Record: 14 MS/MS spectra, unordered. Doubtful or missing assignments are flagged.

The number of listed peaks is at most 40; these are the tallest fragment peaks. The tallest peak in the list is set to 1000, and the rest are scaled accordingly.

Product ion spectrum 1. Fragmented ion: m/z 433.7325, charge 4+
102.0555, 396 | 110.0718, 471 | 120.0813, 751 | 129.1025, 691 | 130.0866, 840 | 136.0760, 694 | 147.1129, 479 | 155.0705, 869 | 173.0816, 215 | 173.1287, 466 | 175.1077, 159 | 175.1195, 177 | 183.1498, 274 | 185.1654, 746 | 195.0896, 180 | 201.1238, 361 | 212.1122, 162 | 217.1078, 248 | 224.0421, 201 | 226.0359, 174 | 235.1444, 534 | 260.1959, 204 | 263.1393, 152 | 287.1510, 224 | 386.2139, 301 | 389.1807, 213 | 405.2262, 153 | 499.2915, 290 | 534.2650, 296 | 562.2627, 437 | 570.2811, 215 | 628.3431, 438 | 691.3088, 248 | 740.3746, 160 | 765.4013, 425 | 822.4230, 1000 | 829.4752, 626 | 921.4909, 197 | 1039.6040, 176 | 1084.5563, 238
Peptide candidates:
  FREEEPIHRFELK via the M+2 peak 90%
Theoretical neutral mass: 1728.8948 Da | Cleavages seen: 5 of 12 | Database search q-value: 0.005 | Protein's organism: Bacillus subtilis | Observed mass: 1730.901 Da (M+2 peak) | Order taken from the database: F1-E4, P6-I7, H8-E11
Peaks accounted for:
Imm-E: 102.0555
Imm-H: 110.0718
Imm-F: 120.0813
y1-H2O: 129.1025
y1-NH3: 130.0866
y1: 147.1129
y2: 260.1959
b2-NH3: 287.1510
a3: 405.2262
a4: 534.2650
b4: 562.2627
internal-HRFE: 570.2811
b5: 691.3088
y6: 829.4752
y8: 1039.6040

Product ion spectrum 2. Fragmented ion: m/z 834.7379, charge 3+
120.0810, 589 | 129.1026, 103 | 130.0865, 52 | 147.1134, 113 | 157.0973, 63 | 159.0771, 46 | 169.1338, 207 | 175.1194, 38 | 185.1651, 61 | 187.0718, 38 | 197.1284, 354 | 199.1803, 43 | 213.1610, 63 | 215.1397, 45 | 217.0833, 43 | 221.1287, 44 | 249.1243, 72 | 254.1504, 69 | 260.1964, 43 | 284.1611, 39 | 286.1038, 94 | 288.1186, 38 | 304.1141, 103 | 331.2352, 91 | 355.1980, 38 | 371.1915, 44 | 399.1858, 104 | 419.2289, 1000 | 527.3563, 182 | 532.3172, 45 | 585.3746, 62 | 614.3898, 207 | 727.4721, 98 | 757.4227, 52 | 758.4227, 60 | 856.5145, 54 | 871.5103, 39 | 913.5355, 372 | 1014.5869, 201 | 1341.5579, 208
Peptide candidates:
  VGAQN(-nh3)MHFEESGAFTGEISPVALK 25%
  VGAQ(-nh3)NMHFEESGAFTGEISPVALK 10%
  anything else 65%
Observed mass: 2501.192 Da
Peaks accounted for for the first candidate:
Imm-F: 120.0810
a2: 129.1026
y1-NH3: 130.0865
y1: 147.1134
b2: 157.0973
internal-TG: 159.0771
internal-PV-CO: 169.1338
internal-GE: 187.0718
internal-PV: 197.1284
internal-ES: 217.0833
internal-FT-CO: 221.1287
internal-FT: 249.1243
y2: 260.1964
internal-SPV: 284.1611
internal-TGE: 288.1186
y3: 331.2352
internal-SPVA: 355.1980
y5: 527.3563
y6: 614.3898
y7: 727.4721
y8: 856.5145
y9: 913.5355
y10: 1014.5869
b13: 1341.5579

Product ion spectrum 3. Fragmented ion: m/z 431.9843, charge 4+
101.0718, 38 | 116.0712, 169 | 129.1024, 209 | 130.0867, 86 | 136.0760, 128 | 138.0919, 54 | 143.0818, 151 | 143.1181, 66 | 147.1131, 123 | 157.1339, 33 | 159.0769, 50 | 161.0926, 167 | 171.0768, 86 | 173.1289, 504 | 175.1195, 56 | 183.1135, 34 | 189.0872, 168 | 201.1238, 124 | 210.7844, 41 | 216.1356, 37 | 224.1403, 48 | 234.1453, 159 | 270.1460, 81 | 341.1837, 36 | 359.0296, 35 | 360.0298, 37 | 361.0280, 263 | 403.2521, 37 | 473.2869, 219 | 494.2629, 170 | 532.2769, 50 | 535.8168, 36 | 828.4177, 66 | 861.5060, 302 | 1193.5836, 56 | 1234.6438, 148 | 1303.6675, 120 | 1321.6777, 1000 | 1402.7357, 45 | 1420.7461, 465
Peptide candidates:
  ISTVSTERPKEPYSK via the M+3 peak 99%
Theoretical neutral mass: 1720.8996 Da | Cleavages seen: 7 of 14 | Protein's organism: Bacillus subtilis | Observed mass: 1723.908 Da (M+3 peak) | Order taken from the database: I1-S2, T6-E11, P12-Y13
Peaks accounted for:
y1-H2O: 129.1024
y1-NH3: 130.0867
Imm-Y: 136.0760
y1: 147.1131
internal-ST-CO: 161.0926
internal-ST-H2O: 171.0768
a2: 173.1289
b2-H2O: 183.1135
internal-ST: 189.0872
b2: 201.1238
y2-H2O: 216.1356
y2: 234.1453
y4: 494.2629
y10: 1234.6438
y11-H2O: 1303.6675
y11: 1321.6777
y12-H2O: 1402.7357
y12: 1420.7461

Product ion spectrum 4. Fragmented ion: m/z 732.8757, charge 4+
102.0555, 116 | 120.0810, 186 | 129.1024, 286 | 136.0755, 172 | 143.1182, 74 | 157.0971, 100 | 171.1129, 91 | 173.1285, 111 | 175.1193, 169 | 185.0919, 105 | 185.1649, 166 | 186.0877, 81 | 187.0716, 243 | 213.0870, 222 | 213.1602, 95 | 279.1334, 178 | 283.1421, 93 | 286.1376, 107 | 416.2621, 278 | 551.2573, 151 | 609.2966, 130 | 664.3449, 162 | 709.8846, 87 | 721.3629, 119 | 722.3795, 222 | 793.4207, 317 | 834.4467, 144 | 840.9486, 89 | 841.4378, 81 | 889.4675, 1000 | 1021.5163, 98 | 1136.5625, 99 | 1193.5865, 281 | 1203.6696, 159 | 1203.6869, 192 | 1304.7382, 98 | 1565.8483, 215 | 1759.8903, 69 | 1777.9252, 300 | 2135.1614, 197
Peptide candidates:
  AAGHDVIGLGAGEPDFNTPQHIIDAAVRS 60%
  anything else 40%
Observed mass: 2927.474 Da
Peaks accounted for:
Imm-E: 102.0555
Imm-F: 120.0810
b6: 551.2573
b7: 664.3449
b8: 721.3629
b9: 834.4467

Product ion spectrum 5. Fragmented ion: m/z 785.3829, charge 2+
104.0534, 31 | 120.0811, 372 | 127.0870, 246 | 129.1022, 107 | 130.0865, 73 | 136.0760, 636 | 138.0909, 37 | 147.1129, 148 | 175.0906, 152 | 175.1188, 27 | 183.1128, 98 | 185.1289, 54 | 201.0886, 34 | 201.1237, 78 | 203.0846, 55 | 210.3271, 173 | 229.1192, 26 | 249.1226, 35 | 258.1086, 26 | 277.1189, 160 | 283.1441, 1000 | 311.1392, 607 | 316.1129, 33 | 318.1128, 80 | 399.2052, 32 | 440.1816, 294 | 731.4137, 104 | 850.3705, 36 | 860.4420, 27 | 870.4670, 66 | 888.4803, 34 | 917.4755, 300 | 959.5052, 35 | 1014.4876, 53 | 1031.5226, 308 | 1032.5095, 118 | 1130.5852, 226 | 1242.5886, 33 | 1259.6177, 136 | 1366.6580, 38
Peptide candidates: no confident match
Observed mass: 1568.751 Da

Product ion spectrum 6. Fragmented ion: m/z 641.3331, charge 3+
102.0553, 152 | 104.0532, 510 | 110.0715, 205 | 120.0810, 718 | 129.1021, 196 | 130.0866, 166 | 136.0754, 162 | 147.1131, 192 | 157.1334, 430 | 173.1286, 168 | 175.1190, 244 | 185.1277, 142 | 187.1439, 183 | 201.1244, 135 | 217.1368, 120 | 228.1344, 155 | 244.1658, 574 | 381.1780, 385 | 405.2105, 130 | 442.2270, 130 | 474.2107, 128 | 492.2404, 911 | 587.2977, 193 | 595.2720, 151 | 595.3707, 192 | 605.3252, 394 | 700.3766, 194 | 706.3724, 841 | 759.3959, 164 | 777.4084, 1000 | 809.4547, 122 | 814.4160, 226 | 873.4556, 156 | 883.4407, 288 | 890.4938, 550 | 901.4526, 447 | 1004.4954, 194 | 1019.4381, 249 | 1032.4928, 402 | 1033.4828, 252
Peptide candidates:
  GRMEILNSMLATLSE(me)SR 85%
  anything else 15%
Theoretical neutral mass: 1920.9761 Da | Error: +0.7 ppm | Cleavages seen: 12 of 16 | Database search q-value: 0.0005 | Protein's organism: Bacillus subtilis | Observed mass: 1920.977 Da | Order taken from the database: G1-E4, E15-S16
Peaks accounted for:
Imm-E: 102.0553
Imm-M: 104.0532
internal-LA-CO: 157.1334
internal-LS-CO: 173.1286
y1: 175.1190
internal-LA: 185.1277
internal-LS: 201.1244
internal-LN: 228.1344
y3: 405.2105
b8-H2O²⁺: 442.2270
b4: 474.2107
y4: 492.2404
b5: 587.2977
y5: 605.3252
b6: 700.3766
y6: 706.3724
b14²⁺: 759.3959
y7: 777.4084
b7: 814.4160
y8-NH3: 873.4556
b8-H2O: 883.4407
y8: 890.4938
b8: 901.4526
y9-NH3: 1004.4954
b9: 1032.4928

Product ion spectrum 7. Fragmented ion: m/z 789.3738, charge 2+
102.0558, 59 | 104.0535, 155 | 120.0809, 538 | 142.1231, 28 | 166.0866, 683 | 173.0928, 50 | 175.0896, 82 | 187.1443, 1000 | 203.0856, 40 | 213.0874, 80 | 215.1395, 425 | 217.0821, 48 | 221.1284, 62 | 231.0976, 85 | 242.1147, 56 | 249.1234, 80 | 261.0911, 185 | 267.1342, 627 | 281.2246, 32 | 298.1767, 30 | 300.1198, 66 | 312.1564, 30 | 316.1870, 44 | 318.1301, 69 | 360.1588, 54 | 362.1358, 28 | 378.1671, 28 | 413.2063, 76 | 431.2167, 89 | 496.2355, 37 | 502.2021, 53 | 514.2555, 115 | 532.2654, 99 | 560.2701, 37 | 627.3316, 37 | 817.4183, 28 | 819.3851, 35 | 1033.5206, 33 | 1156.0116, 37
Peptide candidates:
  TITDTLFSTAMETF 90%
Theoretical neutral mass: 1576.7331 Da | Error: -0.0 ppm | Cleavages seen: 6 of 13 | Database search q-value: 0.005 | Protein's organism: Bacillus subtilis | Observed mass: 1576.733 Da | Order taken from the database: T1-I2, L6-E12
Peaks accounted for:
Imm-E: 102.0558
Imm-M: 104.0535
Imm-F: 120.0809
y1: 166.0866
internal-TA: 173.0928
internal-AM-CO: 175.0896
a2: 187.1443
internal-AM: 203.0856
internal-ET-H2O: 213.0874
b2: 215.1395
internal-TD: 217.0821
internal-ET: 231.0976
y2-H2O: 249.1234
internal-ME: 261.0911
y2: 267.1342
b3-H2O: 298.1767
internal-TDT-H2O: 300.1198
b3: 316.1870
internal-TDT: 318.1301
internal-MET: 362.1358
y3-H2O: 378.1671
b4-H2O: 413.2063
b4: 431.2167
b5-H2O: 514.2555
b5: 532.2654
b6-H2O: 627.3316
b10-H2O: 1033.5206

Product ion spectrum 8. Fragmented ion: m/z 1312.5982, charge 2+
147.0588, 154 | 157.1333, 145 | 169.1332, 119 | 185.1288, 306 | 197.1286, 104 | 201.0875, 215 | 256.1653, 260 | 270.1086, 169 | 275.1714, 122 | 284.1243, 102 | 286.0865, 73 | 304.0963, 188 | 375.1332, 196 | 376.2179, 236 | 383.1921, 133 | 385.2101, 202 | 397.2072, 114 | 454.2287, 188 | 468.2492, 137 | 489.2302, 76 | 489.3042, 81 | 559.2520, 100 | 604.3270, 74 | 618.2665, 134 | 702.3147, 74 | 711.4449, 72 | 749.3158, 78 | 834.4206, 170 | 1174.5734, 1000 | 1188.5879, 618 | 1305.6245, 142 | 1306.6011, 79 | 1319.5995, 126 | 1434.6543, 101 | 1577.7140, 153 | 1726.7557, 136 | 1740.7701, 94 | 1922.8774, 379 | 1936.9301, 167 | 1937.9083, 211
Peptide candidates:
  ALAEC[+71.0371]E[+14.0157]PVYEEMPGWTEDITGAK 40%
  anything else 60%
Observed mass: 2623.182 Da
Peaks accounted for:
a2: 157.1333
internal-PV-CO: 169.1332
b2: 185.1288
internal-PV: 197.1286
internal-AE: 201.0875
b3: 256.1653
y3: 275.1714
internal-EC[+71.0371]-H2O: 286.0865
internal-EC[+71.0371]: 304.0963
internal-AEC[+71.0371]: 375.1332
y4: 376.2179
b4: 385.2101
y5: 489.3042
b5: 559.2520
y6: 604.3270
b6: 702.3147
internal-PVYEEM: 749.3158
y8: 834.4206
y11: 1174.5734
y12: 1305.6245
b11: 1319.5995
y13: 1434.6543
y15: 1726.7557
y17: 1922.8774

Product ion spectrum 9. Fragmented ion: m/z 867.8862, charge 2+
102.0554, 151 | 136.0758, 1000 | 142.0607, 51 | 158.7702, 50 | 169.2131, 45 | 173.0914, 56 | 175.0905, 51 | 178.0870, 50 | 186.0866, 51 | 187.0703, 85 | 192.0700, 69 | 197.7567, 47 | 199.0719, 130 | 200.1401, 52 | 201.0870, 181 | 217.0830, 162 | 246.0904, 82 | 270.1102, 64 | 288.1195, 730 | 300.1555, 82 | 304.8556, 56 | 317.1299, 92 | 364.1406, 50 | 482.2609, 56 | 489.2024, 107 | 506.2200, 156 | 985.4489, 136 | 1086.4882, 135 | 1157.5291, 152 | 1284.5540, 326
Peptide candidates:
  ADIDYATSE(me)ADTTYGK 15%
  ADIDYATSEAD(me)TTYGK 10%
  anything else 75%
Observed mass: 1733.758 Da
Peaks accounted for for the first candidate:
Imm-Y: 136.0758
b2: 187.0703
internal-ADT-H2O: 270.1102
internal-ADT: 288.1195
b3: 300.1555
y9: 985.4489
y10: 1086.4882
y11: 1157.5291

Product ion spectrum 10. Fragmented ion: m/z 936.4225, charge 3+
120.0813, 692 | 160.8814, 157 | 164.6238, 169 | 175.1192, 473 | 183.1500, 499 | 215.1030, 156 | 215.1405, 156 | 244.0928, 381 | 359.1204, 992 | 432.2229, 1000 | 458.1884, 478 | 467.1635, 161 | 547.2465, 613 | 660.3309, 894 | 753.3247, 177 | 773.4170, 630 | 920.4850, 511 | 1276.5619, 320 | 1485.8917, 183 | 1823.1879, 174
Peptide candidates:
  DQDVFMGDFPIM(ox)TDTGTFIIN(deam)GAER 50%
  DQDVFM(ox)GDFPIMTDTGTFIIN(deam)GAER 35%
Protein's organism: Bacillus subtilis | Observed mass: 2806.246 Da
Peaks accounted for for the first candidate:
Imm-F: 120.0813
y1: 175.1192
internal-DV: 215.1030
b2: 244.0928
b3: 359.1204
y4: 432.2229
b4: 458.1884
y5: 547.2465
y6: 660.3309
y7: 773.4170
y8: 920.4850

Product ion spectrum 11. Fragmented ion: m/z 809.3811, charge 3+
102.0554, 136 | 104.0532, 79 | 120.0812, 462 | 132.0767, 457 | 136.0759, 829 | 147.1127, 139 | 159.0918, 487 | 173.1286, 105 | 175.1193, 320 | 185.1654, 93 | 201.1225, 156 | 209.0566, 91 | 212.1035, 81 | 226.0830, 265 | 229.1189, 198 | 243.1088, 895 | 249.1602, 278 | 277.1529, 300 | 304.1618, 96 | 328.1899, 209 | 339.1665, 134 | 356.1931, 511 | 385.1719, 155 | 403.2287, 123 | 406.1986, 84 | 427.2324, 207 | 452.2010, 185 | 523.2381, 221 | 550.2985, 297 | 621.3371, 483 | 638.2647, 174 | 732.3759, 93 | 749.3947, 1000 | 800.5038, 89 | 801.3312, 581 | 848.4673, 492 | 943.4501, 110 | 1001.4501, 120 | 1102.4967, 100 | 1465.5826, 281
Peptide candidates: no confident match
Observed mass: 2425.121 Da

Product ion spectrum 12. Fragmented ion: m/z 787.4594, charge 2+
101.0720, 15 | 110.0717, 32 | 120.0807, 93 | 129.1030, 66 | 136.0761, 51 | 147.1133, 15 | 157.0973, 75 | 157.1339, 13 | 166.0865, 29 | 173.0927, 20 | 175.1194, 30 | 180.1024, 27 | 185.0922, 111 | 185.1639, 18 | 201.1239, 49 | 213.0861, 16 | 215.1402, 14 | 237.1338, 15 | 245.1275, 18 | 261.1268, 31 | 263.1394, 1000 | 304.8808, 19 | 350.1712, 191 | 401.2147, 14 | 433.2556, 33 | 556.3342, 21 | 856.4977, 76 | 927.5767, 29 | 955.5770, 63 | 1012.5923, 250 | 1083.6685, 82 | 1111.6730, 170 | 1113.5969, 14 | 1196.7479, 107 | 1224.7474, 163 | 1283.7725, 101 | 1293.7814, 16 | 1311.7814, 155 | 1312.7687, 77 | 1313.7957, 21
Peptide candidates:
  LYRVPAGVVGVISPF 99%
Theoretical neutral mass: 1572.9028 Da | Error: +0.9 ppm | Cleavages seen: 8 of 14 | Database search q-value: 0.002 | Protein's organism: Bacillus subtilis | Observed mass: 1572.904 Da | Order taken from the database: L1-R3, V4-V8
Peaks accounted for:
Imm-F: 120.0807
internal-GV-CO: 129.1030
Imm-Y: 136.0761
internal-GV: 157.0973
y1: 166.0865
internal-SP: 185.0922
internal-IS: 201.1239
y2-H2O: 245.1275
y2: 263.1394
y3: 350.1712
b3: 433.2556
b11²⁺: 556.3342
b8: 856.4977
a9: 927.5767
b9: 955.5770
b10: 1012.5923
a11: 1083.6685
b11: 1111.6730
a12: 1196.7479
b12: 1224.7474
b13: 1311.7814

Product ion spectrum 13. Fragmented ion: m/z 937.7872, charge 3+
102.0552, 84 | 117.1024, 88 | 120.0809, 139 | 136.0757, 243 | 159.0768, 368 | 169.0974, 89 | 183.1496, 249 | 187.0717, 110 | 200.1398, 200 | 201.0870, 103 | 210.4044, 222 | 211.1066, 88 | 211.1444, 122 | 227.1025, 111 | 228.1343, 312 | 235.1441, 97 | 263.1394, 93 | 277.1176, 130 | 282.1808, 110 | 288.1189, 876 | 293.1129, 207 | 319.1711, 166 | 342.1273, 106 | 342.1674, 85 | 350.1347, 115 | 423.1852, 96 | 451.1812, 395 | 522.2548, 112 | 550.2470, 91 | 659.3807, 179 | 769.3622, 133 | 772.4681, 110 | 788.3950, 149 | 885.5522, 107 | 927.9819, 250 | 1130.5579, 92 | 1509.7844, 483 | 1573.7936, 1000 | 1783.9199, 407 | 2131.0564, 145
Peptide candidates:
  TGEYVEFEAPLPEDM(ox)AELIENLRK via the M+2 peak 90%
Theoretical neutral mass: 2808.3528 Da | Cleavages seen: 11 of 23 | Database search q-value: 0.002 | Protein's organism: Bacillus subtilis | Observed mass: 2810.340 Da (M+2 peak) | Order taken from the database: T1-G2, F7-E8, P10-L11, P12-E17, E20-K24
Peaks accounted for:
Imm-E: 102.0552
Imm-F: 120.0809
Imm-Y: 136.0757
b2: 159.0768
internal-AP: 169.0974
internal-PL-CO: 183.1496
internal-GE: 187.0717
y3-NH3²⁺: 200.1398
internal-EA: 201.0870
internal-PL: 211.1444
internal-PE: 227.1025
internal-NL: 228.1343
internal-YV-CO: 235.1441
internal-YV: 263.1394
internal-EF: 277.1176
internal-APL: 282.1808
b3: 288.1189
internal-EY: 293.1129
internal-PED: 342.1273
internal-GEY: 350.1347
a4: 423.1852
b4: 451.1812
a5: 522.2548
b5: 550.2470
y5: 659.3807
y6: 772.4681
y7: 885.5522
y16²⁺: 927.9819
y19²⁺: 1130.5579
y13-CH4SO: 1509.7844
y13: 1573.7936
y15: 1783.9199
y18: 2131.0564

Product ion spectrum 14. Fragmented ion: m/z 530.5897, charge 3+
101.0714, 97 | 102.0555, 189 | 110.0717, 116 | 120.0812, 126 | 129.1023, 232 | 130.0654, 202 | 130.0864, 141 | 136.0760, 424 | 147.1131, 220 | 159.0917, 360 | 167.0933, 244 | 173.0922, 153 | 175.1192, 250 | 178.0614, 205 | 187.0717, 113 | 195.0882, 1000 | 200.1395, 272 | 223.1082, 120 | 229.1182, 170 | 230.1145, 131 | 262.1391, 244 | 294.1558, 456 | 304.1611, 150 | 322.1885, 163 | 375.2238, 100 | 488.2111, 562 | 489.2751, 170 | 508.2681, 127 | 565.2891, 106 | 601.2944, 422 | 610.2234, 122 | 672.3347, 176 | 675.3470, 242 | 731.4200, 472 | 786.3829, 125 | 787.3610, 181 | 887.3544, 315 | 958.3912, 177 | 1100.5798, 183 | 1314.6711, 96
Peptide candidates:
  DRSEIAN(deam)QWNLDK 95%
Theoretical neutral mass: 1588.7481 Da | Error: -0.6 ppm | Cleavages seen: 8 of 12 | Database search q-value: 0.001 | Protein's organism: Bacillus subtilis | Observed mass: 1588.747 Da | Order taken from the database: D1-E4, W9-N10
Peaks accounted for:
Imm-Q: 101.0714
Imm-E: 102.0555
y1-H2O: 129.1023
y1-NH3: 130.0864
y1: 147.1131
Imm-W: 159.0917
y2: 262.1391
y3: 375.2238
b4: 488.2111
b5: 601.2944
b6: 672.3347
y5: 675.3470
y6-NH3: 786.3829
b7: 787.3610

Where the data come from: The sample is from Bacillus subtilis subsp. subtilis str. 168. Digestion of the proteins employed trypsin. The experiment used Q Exactive as its mass spectrometer.